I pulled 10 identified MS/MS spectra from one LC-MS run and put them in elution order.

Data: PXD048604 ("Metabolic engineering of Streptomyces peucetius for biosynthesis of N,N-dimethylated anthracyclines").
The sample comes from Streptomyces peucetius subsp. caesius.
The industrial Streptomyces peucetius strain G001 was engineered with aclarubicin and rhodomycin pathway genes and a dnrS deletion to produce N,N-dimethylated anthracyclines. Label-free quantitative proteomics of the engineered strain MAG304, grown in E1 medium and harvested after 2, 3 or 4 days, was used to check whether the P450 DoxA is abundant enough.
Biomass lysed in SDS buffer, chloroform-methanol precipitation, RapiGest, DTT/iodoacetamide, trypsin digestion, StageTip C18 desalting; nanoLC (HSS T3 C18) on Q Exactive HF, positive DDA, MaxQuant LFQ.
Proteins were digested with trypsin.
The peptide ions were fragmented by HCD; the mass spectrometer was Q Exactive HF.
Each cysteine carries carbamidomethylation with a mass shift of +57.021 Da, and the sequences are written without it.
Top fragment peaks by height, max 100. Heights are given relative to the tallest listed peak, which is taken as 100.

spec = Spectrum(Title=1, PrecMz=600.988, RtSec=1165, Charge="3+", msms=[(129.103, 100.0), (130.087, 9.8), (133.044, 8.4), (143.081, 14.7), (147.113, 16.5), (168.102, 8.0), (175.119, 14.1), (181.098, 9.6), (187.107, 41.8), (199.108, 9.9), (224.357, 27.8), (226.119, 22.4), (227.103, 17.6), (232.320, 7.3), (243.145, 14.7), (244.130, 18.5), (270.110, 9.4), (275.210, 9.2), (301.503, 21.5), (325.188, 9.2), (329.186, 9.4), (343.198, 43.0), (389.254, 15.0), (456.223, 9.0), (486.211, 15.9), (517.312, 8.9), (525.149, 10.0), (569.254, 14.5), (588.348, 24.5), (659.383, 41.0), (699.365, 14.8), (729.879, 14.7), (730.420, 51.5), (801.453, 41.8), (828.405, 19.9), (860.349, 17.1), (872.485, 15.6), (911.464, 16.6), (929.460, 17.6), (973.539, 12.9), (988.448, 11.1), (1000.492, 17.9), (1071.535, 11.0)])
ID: KDVPTTGETAAAAAQNKK, almost certain
Mods: none
Monoisotopic mass: 1799.9377 Da
Cleavages seen: 13 of 17
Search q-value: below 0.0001
Peak annotations: y1-18 129.103 | y7 730.420 | b3 343.198 | y8 801.453 | y6 659.383 | y5 588.348 | b2-18 226.119 | b8 828.405 | b2 244.130 | b10 1000.492 | b9 929.460 | b2-17 227.103 | b9-18 911.464 | y1 147.113 | y9 872.485 | y3 389.254 | b7 699.365 | y15^2 729.879 | int NK 243.145 | int AA 143.081 | y10 973.539 | b11 1071.535 | int PT 199.108 | y1-17 130.087 | int PT-18 181.098 | b3-18 325.188 | y2 275.210 | b9-18^2 456.223 | y4 517.312

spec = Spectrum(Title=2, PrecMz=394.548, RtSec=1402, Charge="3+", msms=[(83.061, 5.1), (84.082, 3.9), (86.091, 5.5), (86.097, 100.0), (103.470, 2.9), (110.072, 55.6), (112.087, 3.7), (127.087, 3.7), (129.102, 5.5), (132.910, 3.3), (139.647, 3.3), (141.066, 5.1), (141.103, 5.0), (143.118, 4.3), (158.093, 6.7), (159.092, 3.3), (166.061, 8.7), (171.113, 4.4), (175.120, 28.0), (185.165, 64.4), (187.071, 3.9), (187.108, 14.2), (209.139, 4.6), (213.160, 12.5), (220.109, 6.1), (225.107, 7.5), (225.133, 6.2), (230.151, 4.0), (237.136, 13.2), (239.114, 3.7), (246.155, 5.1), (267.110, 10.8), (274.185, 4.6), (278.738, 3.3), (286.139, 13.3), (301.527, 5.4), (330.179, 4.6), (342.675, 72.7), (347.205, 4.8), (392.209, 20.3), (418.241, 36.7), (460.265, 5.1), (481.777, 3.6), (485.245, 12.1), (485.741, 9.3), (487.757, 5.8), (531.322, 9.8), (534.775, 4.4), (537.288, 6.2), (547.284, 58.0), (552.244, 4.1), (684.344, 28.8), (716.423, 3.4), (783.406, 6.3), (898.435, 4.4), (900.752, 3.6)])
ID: LVADVHEATAR, almost certain
Mods: none
Monoisotopic mass: 1180.6200 Da
Cleavages seen: 10 of 10
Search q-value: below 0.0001
Peak annotations: immonium L/I 86.097 | y6^2 342.675 | a2 185.165 | y5 547.284 | immonium H 110.072 | y4 418.241 | y6 684.344 | y1 175.120 | y7^2 392.209 | int VAD 286.139 | int VH 237.136 | b2 213.160 | y9^2 485.245 | int HE 267.110 | y1-17 158.093 | y7 783.406 | y2 246.155 | y3 347.205 | y3-17 330.179 | int VH-28 209.139 | y8 898.435 | int VA 171.113 | y10^2 534.775 | int VA-28 143.118 | int AD 187.071 | int HE-28 239.114 | immonium R-17 112.087

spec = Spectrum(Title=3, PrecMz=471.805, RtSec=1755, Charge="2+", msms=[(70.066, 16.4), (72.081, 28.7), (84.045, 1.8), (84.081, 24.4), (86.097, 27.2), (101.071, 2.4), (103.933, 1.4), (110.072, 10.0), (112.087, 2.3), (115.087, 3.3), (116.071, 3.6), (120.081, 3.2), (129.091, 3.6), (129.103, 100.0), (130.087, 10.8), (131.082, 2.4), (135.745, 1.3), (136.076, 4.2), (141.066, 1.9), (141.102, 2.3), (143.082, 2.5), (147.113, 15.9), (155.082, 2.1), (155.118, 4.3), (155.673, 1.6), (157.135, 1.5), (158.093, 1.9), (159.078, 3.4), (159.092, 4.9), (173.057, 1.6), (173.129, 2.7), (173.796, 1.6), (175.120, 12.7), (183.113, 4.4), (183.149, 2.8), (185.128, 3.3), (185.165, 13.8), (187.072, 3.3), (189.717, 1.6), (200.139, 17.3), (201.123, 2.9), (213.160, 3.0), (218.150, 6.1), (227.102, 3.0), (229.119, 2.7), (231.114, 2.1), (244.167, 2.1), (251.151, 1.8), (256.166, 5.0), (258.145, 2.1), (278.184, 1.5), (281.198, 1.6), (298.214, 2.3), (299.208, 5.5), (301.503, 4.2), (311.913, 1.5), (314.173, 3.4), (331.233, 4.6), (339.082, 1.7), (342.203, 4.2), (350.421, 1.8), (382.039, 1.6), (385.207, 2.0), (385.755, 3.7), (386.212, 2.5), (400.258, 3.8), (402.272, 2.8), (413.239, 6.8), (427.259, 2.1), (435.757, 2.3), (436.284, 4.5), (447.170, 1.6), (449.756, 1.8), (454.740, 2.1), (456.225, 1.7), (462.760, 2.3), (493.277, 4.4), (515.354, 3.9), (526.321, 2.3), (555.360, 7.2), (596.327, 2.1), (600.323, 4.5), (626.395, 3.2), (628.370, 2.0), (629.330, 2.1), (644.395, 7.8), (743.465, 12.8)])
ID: AKVEIALAK, almost certain
Mods: none
Monoisotopic mass: 941.5910 Da
Cleavages seen: 8 of 8
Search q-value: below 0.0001
Species: Streptomyces peucetius
Peak annotations: y1-18 129.103 | immonium V 72.081 | immonium L/I 86.097 | immonium K-17 84.081 | b2 200.139 | y1 147.113 | y7 743.465 | y1-17 130.087 | y6 644.395 | int VEIA 413.239 | y2 218.150 | b3 299.208 | int ALA 256.166 | y3 331.233 | y8^2 436.284 | b2-17 183.113 | int VEI 342.203 | y5 515.354 | int EIA 314.173 | y2-17 201.123 | y4 402.272 | int IAL 298.214 | immonium E-18 84.045 | b3-18 281.198

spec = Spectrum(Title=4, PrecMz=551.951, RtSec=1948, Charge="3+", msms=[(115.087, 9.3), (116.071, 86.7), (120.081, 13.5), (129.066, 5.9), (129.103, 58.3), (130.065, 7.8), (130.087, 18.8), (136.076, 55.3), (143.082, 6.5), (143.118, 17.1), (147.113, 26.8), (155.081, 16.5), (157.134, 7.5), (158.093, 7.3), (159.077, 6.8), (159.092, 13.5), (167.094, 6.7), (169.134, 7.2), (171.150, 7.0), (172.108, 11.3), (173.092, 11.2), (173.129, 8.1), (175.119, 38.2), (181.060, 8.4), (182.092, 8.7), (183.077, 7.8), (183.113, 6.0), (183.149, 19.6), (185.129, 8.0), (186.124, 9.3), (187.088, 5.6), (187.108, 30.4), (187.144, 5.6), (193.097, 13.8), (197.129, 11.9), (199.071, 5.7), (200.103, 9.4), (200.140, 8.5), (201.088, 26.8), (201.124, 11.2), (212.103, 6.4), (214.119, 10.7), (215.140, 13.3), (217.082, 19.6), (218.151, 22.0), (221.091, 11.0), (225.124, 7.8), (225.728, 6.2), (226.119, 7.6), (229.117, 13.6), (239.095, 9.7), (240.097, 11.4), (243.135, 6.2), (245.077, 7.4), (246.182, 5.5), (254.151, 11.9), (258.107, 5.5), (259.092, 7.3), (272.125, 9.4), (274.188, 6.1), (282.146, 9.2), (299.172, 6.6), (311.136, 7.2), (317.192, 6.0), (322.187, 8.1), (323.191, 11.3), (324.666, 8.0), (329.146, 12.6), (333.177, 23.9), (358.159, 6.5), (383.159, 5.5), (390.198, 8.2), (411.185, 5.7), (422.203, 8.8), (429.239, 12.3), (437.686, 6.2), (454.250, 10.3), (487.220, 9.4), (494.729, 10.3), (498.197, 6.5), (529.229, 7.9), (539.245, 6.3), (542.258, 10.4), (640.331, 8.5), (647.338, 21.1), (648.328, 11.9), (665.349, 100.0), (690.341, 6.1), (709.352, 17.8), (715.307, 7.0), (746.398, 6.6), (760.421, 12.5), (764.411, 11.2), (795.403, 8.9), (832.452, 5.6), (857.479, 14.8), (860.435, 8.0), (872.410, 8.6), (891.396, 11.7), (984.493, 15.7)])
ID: QAVEELGYVPNHAAR, almost certain
Mods: none
Monoisotopic mass: 1652.8271 Da
Cleavages seen: 8 of 14
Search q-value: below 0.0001
Species: Streptomyces peucetius
Peak annotations: y6 665.349 | immonium Y 136.076 | y1 175.119 | y6^2 333.177 | b7-18 709.352 | y9 984.493 | y6-17 648.328 | a2 172.108 | y7 764.411 | y4 454.250 | b2 200.103 | b3-17 282.146 | b2-18 182.092 | b8-18 872.410 | y6-17^2 324.666 | b2-17 183.077 | y1-17 158.093 | b3 299.172 | int VEE 358.159 | b5-18 539.245 | y3 317.192 | b4-17 411.185

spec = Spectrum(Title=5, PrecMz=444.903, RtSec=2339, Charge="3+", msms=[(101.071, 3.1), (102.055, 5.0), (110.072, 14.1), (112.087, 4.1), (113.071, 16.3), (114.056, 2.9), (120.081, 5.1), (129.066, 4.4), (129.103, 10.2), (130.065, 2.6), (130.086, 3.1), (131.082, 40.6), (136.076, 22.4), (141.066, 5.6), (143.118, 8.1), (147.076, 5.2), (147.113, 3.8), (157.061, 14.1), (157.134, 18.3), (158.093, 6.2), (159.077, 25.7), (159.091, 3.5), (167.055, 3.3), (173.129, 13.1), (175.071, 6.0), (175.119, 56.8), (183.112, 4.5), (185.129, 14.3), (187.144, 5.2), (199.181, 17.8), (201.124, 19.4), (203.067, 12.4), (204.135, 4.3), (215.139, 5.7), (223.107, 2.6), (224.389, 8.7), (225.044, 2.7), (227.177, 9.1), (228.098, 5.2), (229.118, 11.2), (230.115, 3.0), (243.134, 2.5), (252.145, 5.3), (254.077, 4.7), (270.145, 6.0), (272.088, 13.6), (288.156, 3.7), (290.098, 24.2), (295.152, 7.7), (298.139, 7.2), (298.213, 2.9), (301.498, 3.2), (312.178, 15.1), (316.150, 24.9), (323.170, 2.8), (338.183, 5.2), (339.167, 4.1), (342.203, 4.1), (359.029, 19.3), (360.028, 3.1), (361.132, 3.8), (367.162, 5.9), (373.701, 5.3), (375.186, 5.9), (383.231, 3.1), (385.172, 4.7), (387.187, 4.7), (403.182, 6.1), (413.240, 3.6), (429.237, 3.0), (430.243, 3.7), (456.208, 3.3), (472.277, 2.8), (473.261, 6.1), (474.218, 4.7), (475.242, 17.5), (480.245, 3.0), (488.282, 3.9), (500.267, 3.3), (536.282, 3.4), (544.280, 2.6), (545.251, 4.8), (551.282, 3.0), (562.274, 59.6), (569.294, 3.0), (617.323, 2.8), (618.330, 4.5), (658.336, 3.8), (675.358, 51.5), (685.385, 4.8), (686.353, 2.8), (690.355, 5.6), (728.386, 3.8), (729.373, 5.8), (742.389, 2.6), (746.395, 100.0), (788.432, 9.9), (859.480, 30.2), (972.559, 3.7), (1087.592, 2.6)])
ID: ASSDLIALSYHR, almost certain
Mods: none
Monoisotopic mass: 1331.6834 Da
Cleavages seen: 10 of 11
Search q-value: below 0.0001
Species: Streptomyces peucetius
Peak annotations: y6 746.395 | y4 562.274 | y1 175.119 | y5 675.358 | a2 131.082 | y7 859.480 | b2 159.077 | int SDL 316.150 | int SSD 290.098 | immonium Y 136.076 | int LS 201.124 | int IA-28 157.134 | int LI-28 199.181 | y3 475.242 | y2 312.178 | int IA 185.129 | immonium H 110.072 | int SS-18 157.061 | int SSD-18 272.088 | int LS-28 173.129 | int SD 203.067 | int DL 229.118 | int LI 227.177 | y2-17 295.152 | int SDL-18 298.139 | y1-17 158.093 | int SSDL 403.182 | int SS 175.071 | y6-17 729.373 | b2-18 141.066 | y6^2 373.701 | b3-18 228.098 | y5^2 338.183 | int SS-28 147.076 | y4-17 545.251 | b5 474.218 | int LS-18 183.112 | int DLI 342.203 | immonium R-17 112.087 | y6-18 728.386 | b7 658.336 | b4 361.132 | y7^2 430.243 | y8 972.559 | int DLIA 413.240 | b5-18 456.208 | b6-18 569.294 | int SDLI 429.237 | int LIA 298.213 | y9 1087.592

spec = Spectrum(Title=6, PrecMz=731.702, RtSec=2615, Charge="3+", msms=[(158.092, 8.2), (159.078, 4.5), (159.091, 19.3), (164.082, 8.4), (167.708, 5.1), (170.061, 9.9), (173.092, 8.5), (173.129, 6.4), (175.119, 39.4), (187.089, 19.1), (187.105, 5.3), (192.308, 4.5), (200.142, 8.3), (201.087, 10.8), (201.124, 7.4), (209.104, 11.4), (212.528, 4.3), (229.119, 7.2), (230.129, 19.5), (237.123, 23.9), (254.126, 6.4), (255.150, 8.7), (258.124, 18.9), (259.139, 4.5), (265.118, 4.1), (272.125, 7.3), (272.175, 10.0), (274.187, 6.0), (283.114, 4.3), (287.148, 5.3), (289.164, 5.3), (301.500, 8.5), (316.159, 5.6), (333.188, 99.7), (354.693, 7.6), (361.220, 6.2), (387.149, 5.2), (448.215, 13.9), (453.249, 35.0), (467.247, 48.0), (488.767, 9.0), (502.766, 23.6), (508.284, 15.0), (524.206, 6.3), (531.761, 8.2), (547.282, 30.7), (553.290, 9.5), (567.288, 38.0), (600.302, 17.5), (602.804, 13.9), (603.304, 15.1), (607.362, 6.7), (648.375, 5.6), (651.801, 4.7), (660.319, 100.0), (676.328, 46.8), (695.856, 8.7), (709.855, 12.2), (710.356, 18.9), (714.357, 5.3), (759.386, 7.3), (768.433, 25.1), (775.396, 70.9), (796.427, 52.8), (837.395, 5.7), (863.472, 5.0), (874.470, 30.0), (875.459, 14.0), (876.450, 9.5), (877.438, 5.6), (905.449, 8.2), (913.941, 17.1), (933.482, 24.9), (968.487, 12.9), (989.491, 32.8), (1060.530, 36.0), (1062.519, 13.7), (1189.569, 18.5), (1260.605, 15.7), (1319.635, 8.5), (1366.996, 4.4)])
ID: AWWRPVHAEADVVEVDGTR, almost certain
Mods: none
Monoisotopic mass: 2192.0763 Da
Cleavages seen: 15 of 18
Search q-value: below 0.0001
Peak annotations: b11^2 660.319 | y3 333.188 | y7 775.396 | b6 796.427 | b7^2 467.247 | y6 676.328 | y1 175.119 | b9^2 567.288 | y10 1060.530 | y9 989.491 | y5 547.282 | y8 874.470 | a6 768.433 | b7 933.482 | b8^2 502.766 | a2 230.129 | immonium W 159.091 | b2 258.124 | b12^2 iso1 710.356 | y11 1189.569 | b4 600.302 | y12 1260.605 | b10^2 iso1 603.304 | y16^2 875.459 | y4 448.215 | b10^2 602.804 | y17^2 968.487 | b12^2 709.855 | int HA 209.104 | int AE 201.087 | b11 1319.635 | int AE-28 173.092 | y1-17 158.092 | int VE-28 201.124 | b13^2 759.386 | int AEA 272.125 | int VE 229.119 | y3-17 316.159 | int AEAD 387.149 | b11-17^2 651.801 | int GT 159.078 | y2-17 259.139

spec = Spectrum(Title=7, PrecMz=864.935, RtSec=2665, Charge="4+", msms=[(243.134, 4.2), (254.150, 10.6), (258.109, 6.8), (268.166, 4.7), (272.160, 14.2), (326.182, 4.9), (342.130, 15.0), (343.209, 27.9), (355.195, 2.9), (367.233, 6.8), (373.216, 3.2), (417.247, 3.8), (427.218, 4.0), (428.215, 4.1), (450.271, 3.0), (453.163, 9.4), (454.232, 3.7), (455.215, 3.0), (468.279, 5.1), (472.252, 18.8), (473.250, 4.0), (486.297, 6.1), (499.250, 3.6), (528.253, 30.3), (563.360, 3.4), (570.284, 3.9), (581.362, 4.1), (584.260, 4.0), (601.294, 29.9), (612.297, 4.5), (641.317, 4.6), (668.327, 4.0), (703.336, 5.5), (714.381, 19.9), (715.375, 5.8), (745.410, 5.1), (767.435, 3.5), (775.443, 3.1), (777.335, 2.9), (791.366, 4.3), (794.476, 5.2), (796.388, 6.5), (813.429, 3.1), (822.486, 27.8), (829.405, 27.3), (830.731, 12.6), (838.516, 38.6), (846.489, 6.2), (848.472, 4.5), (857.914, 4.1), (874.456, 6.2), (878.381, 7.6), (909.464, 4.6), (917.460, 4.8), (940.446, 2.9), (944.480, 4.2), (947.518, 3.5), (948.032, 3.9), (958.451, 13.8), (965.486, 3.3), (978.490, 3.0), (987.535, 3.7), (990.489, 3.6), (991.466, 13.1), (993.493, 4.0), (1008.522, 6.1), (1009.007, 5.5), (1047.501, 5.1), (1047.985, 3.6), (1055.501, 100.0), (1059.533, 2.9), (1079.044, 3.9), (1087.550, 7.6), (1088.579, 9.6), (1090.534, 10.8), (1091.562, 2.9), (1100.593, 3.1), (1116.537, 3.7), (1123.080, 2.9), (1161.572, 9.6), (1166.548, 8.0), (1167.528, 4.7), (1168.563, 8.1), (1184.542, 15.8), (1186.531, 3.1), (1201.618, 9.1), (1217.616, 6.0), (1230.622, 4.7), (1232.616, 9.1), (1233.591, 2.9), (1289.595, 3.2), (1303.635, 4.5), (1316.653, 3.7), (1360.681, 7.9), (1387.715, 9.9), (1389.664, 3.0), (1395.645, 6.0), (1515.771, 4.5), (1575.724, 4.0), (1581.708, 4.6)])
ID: GLTLTLTDERESAKATAGAETGVEPEDIEEPAR, almost certain
Mods: none
Monoisotopic mass: 3455.6904 Da
Cleavages seen: 14 of 32
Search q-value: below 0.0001
Species: Streptomyces peucetius
Peak annotations: y9 1055.501 | y9^2 528.253 | y5 601.294 | y3 343.209 | y7 829.405 | y6 714.381 | y4 472.252 | y10 1184.542 | int PED 342.130 | b3 272.160 | y8 958.451 | b3-18 254.150 | b13 1387.715 | b24^2 1201.618 | b22^2 1087.550 | int GAE 258.109 | b4-18 367.233 | b20^2 1008.522 | b5 486.297 | b5-18 468.279 | y3-17 326.182 | y10-17 1167.528 | int IE 243.134 | b6-18 581.362 | int PEDIE 584.260 | b22-17^2 1079.044 | b10 1100.593 | int VEPE 455.215 | y8-18 940.446

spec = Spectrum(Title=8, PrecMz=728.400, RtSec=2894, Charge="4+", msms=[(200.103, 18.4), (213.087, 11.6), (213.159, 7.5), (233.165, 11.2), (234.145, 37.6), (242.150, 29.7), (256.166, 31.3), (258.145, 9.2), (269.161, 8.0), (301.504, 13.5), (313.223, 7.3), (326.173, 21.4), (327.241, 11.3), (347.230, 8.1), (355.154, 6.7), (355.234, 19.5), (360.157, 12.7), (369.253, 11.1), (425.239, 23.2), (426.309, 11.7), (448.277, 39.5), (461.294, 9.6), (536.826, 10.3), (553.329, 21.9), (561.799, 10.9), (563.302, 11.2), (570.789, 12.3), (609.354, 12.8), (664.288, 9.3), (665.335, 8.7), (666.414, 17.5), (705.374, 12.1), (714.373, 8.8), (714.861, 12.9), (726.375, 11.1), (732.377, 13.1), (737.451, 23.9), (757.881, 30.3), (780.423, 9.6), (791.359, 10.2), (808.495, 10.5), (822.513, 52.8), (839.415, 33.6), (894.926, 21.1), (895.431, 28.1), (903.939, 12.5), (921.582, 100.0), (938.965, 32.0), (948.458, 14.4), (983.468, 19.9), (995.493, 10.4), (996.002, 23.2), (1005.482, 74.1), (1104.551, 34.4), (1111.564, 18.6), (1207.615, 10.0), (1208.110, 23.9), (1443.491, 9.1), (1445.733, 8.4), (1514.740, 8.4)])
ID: IAALKPDLVIAQYSGMKKEQYDTLSK, almost certain
Mods: none
Monoisotopic mass: 2909.5572 Da
Cleavages seen: 16 of 25
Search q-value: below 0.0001
Species: Streptomyces peucetius
Peak annotations: b9 921.582 | b8 822.513 | y4 448.277 | y2 234.145 | y14^2 839.415 | y16^2 938.965 | b3 256.166 | y13^2 757.881 | y15-17^2 iso1 895.431 | y21^2 iso1 1208.110 | int PDLV 425.239 | y17^2 iso1 996.002 | int PDL 326.173 | y15-17^2 894.926 | y8 983.468 | y9 1111.564 | int AQ 200.103 | int PD 213.087 | y5 563.302 | y6 726.375 | b4 369.253 | y17^2 995.493 | y21^2 1207.615 | b9^2 461.294 | int KE 258.145 | y12^2 714.373 | y13 1514.740 | y3 347.230 | int LV 213.159 | int ALK 313.223

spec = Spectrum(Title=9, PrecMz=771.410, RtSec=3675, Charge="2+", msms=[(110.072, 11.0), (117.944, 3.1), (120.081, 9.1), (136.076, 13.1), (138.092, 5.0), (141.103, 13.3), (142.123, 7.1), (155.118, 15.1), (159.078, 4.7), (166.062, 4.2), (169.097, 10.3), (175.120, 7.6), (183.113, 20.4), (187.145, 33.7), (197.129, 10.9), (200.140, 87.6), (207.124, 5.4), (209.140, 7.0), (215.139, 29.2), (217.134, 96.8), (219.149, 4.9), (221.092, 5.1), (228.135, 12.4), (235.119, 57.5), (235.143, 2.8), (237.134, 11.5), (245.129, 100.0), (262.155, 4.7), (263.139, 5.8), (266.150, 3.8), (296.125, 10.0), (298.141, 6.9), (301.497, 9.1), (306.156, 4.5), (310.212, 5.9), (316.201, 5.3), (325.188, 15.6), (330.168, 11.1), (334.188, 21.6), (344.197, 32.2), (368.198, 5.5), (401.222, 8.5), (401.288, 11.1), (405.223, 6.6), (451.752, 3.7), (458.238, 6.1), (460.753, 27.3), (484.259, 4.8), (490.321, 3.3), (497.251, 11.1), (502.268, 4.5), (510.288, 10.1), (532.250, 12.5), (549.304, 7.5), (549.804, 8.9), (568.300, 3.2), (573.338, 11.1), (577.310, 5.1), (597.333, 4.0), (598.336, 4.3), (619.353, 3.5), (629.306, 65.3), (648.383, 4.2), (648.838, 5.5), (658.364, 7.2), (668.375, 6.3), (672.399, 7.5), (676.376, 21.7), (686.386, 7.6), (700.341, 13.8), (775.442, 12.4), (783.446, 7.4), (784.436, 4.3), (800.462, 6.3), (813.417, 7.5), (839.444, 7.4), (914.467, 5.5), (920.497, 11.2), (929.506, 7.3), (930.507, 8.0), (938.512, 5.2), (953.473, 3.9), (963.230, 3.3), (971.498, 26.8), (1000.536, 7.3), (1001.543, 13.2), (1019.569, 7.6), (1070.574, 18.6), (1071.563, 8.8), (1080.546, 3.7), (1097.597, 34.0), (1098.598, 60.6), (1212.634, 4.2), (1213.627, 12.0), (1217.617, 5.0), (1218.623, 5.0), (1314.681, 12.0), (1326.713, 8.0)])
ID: NLPFVGTLAPHVYGG, almost certain
Mods: none
Monoisotopic mass: 1540.8038 Da
Cleavages seen: 10 of 14
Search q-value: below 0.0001
Species: Streptomyces peucetius
Peak annotations: a2 200.140 | y6 629.306 | int PFV 344.197 | y10 971.498 | int PHV 334.188 | y11 1070.574 | b3 325.188 | y7 700.341 | immonium Y 136.076 | y5 532.250 | b2 228.135 | y13 1314.681 | int PHVY 497.251 | immonium H 110.072 | y3 296.125 | immonium F 120.081 | int PFVG 401.222 | y8 813.417 | int APHV 405.223 | y9 914.467 | y13-18^2 648.838 | y12 iso1 1218.623 | y12 1217.617 | int APH 306.156 | int PFVGT 502.268 | y10-18 953.473

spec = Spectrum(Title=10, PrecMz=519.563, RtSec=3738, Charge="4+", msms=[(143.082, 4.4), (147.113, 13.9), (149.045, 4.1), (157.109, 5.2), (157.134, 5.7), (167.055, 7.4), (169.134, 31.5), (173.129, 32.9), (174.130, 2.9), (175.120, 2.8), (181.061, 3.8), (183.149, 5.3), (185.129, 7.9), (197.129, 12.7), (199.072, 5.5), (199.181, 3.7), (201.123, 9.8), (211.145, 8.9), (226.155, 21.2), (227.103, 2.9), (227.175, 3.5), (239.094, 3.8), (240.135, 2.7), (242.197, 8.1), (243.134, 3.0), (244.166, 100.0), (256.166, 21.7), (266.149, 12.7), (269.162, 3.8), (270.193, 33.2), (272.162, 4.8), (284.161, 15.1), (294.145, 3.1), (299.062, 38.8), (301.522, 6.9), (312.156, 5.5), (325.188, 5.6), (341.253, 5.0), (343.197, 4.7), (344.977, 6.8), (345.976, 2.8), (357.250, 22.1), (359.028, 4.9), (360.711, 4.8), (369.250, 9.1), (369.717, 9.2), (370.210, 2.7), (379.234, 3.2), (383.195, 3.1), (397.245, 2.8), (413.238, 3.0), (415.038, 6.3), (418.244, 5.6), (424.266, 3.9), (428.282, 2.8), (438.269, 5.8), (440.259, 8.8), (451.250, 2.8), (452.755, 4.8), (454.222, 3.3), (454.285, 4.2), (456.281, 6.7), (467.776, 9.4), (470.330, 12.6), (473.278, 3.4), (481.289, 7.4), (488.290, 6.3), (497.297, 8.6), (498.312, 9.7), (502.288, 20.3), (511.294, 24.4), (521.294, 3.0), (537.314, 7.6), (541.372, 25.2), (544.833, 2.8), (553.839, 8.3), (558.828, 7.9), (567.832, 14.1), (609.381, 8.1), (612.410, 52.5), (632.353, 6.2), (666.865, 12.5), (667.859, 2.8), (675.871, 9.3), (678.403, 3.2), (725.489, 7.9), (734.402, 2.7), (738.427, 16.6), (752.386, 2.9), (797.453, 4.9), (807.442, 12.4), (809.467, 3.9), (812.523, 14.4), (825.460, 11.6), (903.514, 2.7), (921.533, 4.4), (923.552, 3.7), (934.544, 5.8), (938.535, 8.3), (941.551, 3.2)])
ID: RIPGGKEPVSIESLAALLPK, almost certain
Mods: none
Monoisotopic mass: 2074.2150 Da
Cleavages seen: 17 of 19
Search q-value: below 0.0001
Peak annotations: y2 244.166 | y6 612.410 | b2 270.193 | int SI-28 173.129 | int PV-28 169.134 | y5 541.372 | b10^2 511.294 | y3 357.250 | int LAA 256.166 | y2-18 226.155 | b10-18^2 502.288 | b7 738.427 | int PVS 284.161 | y8 812.523 | b11^2 567.832 | y1 147.113 | int PVS-18 266.149 | int PV 197.129 | y4 470.330 | b13-18^2 666.865 | int SI 201.123 | b9^2 467.776 | b13^2 675.871 | b7^2 369.717 | int LAAL 369.250 | int IP 211.145 | a2 242.197 | b6 609.381 | b11-18^2 558.828 | y7 725.489 | int LA 185.129 | b5 481.289 | b12^2 632.353 | b9 934.544 | int LA-28 157.134 | int IPGG 325.188 | b8^2 418.244 | int IP-28 183.149 | int SLA 272.162 | b7-18^2 360.711 | int SLAA 343.197 | int AA 143.082 | b4 424.266 | y9-18 923.552 | int LL-28 199.181 | int LL 227.175 | y9 941.551 | int IE 243.134 | int SI-28 iso1 174.130 | int EP 227.103 | b3-18^2 175.120 | int PVSI 397.245 | y18^2 903.514